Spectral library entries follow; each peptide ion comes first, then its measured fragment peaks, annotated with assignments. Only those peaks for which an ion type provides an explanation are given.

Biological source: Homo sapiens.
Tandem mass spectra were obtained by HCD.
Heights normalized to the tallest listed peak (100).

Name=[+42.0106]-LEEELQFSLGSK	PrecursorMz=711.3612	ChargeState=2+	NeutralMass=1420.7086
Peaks
mass=101.07, height=2 (imm Q);
mass=102.06, height=10 (imm E);
mass=120.08, height=11 (imm F);
mass=128.11, height=100 (a1);
mass=129.10, height=7 (y1-H2O);
mass=130.09, height=5 (y1-NH3);
mass=147.11, height=7 (y1);
mass=201.12, height=2 (int(SL));
mass=215.14, height=1 (int(EL-CO));
mass=216.13, height=2 (y2-H2O);
mass=225.12, height=2 (int(EL-H2O));
mass=231.10, height=2 (int(EE-CO));
mass=234.15, height=9 (y2);
mass=241.08, height=7 (int(EE-H2O));
mass=242.15, height=7 (int(LQ));
mass=243.13, height=2 (int(EL));
mass=257.15, height=30 (a2);
mass=259.09, height=10 (int(EE));
mass=267.13, height=10 (b2-H2O);
mass=285.14, height=31 (b2);
mass=291.17, height=17 (y3);
mass=370.12, height=1 (int(EEE-H2O));
mass=371.19, height=1 (int(ELQ));
mass=388.14, height=2 (int(EEE));
mass=404.25, height=10 (y4);
mass=414.19, height=9 (b3);
mass=491.28, height=18 (y5);
mass=543.23, height=8 (b4);
mass=638.35, height=15 (y6);
mass=748.40, height=2 (y7-H2O);
mass=749.38, height=7 (y7-NH3);
mass=766.41, height=8 (y7);
mass=879.50, height=9 (y8);
mass=1008.53, height=8 (y9);
mass=1137.57, height=6 (y10);
mass=1266.62, height=2 (y11)
//
P(correct): 99%

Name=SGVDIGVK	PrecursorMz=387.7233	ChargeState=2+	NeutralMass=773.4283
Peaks
mass=117.07, height=25 (a2);
mass=129.10, height=25 (y1-H2O);
mass=130.09, height=9 (y1-NH3);
mass=145.06, height=30 (b2);
mass=147.11, height=22 (y1);
mass=157.10, height=5 (int(GV));
mass=171.11, height=1 (int(IG));
mass=187.11, height=1 (int(VD-CO));
mass=201.12, height=9 (int(DI-CO));
mass=215.10, height=4 (int(VD));
mass=216.14, height=1 (a3);
mass=226.12, height=3 (b3-H2O);
mass=229.12, height=6 (int(DI));
mass=244.13, height=5 (b3);
mass=246.18, height=9 (y2);
mass=272.13, height=5 (int(GVD));
mass=286.14, height=23 (int(DIG));
mass=303.20, height=37 (y3);
mass=315.70, height=5 (y6(2+));
mass=341.15, height=2 (b4-H2O);
mass=359.16, height=7 (b4);
mass=378.72, height=4 (precursor-H2O(2+));
mass=385.21, height=11 (int(GVDI));
mass=416.29, height=57 (y4);
mass=513.30, height=1 (y5-H2O);
mass=531.32, height=100 (y5);
mass=630.39, height=56 (y6);
mass=687.41, height=56 (y7)
//
P(correct): 99%

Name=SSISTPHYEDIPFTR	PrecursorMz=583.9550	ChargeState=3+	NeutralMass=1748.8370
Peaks
mass=120.08, height=6 (imm F);
mass=136.08, height=11 (imm Y);
mass=147.08, height=26 (a2);
mass=173.13, height=9 (int(SI-CO));
mass=175.07, height=34 (b2);
mass=201.12, height=8 (int(SI));
mass=235.12, height=6 (int(PH));
mass=260.65, height=13 (y4(2+));
mass=270.15, height=24 (b3-H2O);
mass=288.15, height=5 (b3);
mass=375.19, height=4 (b4);
mass=520.29, height=31 (y4);
mass=525.93, height=4 (y13(3+));
mass=526.26, height=5 (y13(3+) isotope);
mass=577.95, height=19 (precursor-H2O(3+));
mass=589.28, height=17 (y9(2+));
mass=633.38, height=11 (y5);
mass=637.81, height=51 (y10(2+));
mass=642.25, height=2 (int(PHYED));
mass=679.33, height=4 (y11-H2O(2+));
mass=688.33, height=20 (y11(2+));
mass=722.85, height=15 (y12-H2O(2+));
mass=731.85, height=100 (y12(2+));
mass=748.39, height=2 (y6);
mass=779.89, height=3 (y13-NH3(2+));
mass=788.40, height=73 (y13(2+));
mass=831.91, height=10 (y14(2+));
mass=877.45, height=8 (y7);
mass=1040.51, height=14 (y8);
mass=1117.48, height=6 (b10);
mass=1274.60, height=3 (y10)
//
P(correct): 99%

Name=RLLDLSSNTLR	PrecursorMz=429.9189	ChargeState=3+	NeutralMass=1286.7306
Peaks
mass=147.08, height=2 (int(SS-CO));
mass=157.06, height=2 (int(SS-H2O));
mass=158.09, height=2 (y1-NH3);
mass=175.07, height=2 (int(SS));
mass=175.12, height=11 (y1);
mass=186.12, height=6 (y3-H2O(2+));
mass=201.12, height=3 (int(LS));
mass=202.08, height=3 (int(SN));
mass=229.12, height=2 (int(LD));
mass=270.19, height=5 (b2);
mass=286.66, height=2 (y5-H2O(2+));
mass=287.16, height=2 (y5-NH3(2+));
mass=288.20, height=6 (y2);
mass=349.72, height=2 (b6(2+));
mass=355.28, height=2 (a3);
mass=383.28, height=9 (b3);
mass=389.25, height=14 (y3);
mass=481.28, height=3 (b4-NH3);
mass=485.29, height=3 (y4-H2O);
mass=486.27, height=7 (y4-NH3);
mass=498.31, height=100 (b4);
mass=503.30, height=19 (y4);
mass=572.31, height=4 (y5-H2O);
mass=573.30, height=7 (y5-NH3);
mass=590.33, height=33 (y5);
mass=611.39, height=26 (b5);
mass=659.35, height=3 (y6-H2O);
mass=660.34, height=5 (y6-NH3);
mass=670.43, height=2 (a6);
mass=677.36, height=20 (y6);
mass=680.41, height=9 (b6-H2O);
mass=698.42, height=5 (b6);
mass=767.44, height=2 (b7-H2O)
//
P(correct): 99%

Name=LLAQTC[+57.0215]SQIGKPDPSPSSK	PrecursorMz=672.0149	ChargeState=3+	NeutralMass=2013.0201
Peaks
mass=101.07, height=11 (imm Q);
mass=129.10, height=27 (y1-H2O);
mass=147.11, height=12 (y1);
mass=199.18, height=100 (a2);
mass=227.18, height=57 (b2);
mass=298.21, height=5 (b3);
mass=329.18, height=5 (int(SQI));
mass=418.23, height=20 (y4);
mass=602.31, height=67 (y6);
mass=794.89, height=29 (y15(2+));
mass=795.39, height=37 (y15(2+) isotope);
mass=814.39, height=31 (y8);
mass=858.91, height=14 (y16(2+));
mass=894.43, height=79 (y17(2+));
mass=950.97, height=11 (y18(2+));
mass=999.51, height=19 (y10)
//
P(correct): 99%

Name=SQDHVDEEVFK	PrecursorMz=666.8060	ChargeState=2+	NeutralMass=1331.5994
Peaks
mass=110.07, height=21 (imm H);
mass=120.08, height=61 (imm F);
mass=129.10, height=46 (y1-H2O);
mass=130.09, height=37 (y1-NH3);
mass=147.11, height=79 (y1);
mass=199.07, height=5 (b2-NH3);
mass=216.10, height=24 (b2);
mass=225.10, height=17 (int(DH-CO));
mass=253.09, height=17 (int(DH));
mass=276.17, height=9 (y2-H2O);
mass=294.18, height=100 (y2);
mass=331.12, height=8 (b3);
mass=393.25, height=19 (y3);
mass=440.19, height=16 (a4);
mass=468.18, height=43 (b4);
mass=473.19, height=8 (int(VDEE));
mass=501.75, height=45 (y8(2+));
mass=522.29, height=8 (y4);
mass=539.26, height=22 (a5);
mass=559.26, height=44 (y9(2+));
mass=567.25, height=43 (b5);
mass=614.78, height=7 (y10-NH3(2+));
mass=651.34, height=27 (y5);
mass=657.80, height=32 (precursor-H2O(2+));
mass=682.28, height=32 (b6);
mass=766.36, height=53 (y6);
mass=811.32, height=18 (b7);
mass=865.43, height=49 (y7);
mass=922.35, height=9 (b8-H2O);
mass=940.37, height=95 (b8);
mass=1002.48, height=22 (y8);
mass=1011.44, height=8 (a9);
mass=1021.43, height=8 (b9-H2O);
mass=1039.43, height=78 (b9);
mass=1117.50, height=37 (y9);
mass=1186.49, height=24 (b10)
//
P(correct): 99%